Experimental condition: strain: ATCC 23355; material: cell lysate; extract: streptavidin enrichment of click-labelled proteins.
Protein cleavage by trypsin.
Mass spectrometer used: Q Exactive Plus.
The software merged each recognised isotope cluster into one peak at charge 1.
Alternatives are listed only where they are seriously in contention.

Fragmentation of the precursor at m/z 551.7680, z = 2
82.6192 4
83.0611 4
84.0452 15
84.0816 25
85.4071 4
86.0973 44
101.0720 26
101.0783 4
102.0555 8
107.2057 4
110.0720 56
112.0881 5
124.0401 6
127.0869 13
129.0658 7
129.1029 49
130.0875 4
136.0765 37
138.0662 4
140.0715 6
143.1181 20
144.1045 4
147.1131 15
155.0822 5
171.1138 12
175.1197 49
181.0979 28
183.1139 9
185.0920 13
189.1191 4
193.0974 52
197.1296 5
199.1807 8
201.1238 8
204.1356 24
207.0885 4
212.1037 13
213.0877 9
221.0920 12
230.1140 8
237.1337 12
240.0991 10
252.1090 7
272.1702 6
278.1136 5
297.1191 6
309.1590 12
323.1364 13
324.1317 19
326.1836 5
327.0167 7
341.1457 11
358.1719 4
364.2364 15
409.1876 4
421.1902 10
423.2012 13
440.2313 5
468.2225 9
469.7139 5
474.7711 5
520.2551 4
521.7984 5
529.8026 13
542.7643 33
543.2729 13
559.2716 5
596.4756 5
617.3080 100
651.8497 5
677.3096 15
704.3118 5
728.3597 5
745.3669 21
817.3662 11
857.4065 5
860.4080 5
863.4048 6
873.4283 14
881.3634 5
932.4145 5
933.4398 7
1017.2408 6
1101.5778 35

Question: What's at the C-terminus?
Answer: Residue: arginine (R).

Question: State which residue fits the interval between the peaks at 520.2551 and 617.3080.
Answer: A difference of 97.0529 is observed; it matches proline (P), residue mass 97.0528.

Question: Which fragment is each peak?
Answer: y1 +R 175.1197 | y3 +MD 421.1902 | y4 +V 520.2551 | y5 +P 617.3080 | y5++ 309.1590 | y6 +Q 745.3669 | y7 +Q 873.4283 | b2 +QT 230.1140 | b3 +Q 358.1719 | b2-H2O 212.1037 | b2-NH3 213.0877 | b3-NH3 341.1457 | b4-H2O 468.2225 | a1 101.0720 | parent-H2O++ 542.7643 | immonium Q-NH3 84.0452 | immonium R-NH3 112.0881

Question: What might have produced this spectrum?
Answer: {"QTQQPVMDR": "99%"}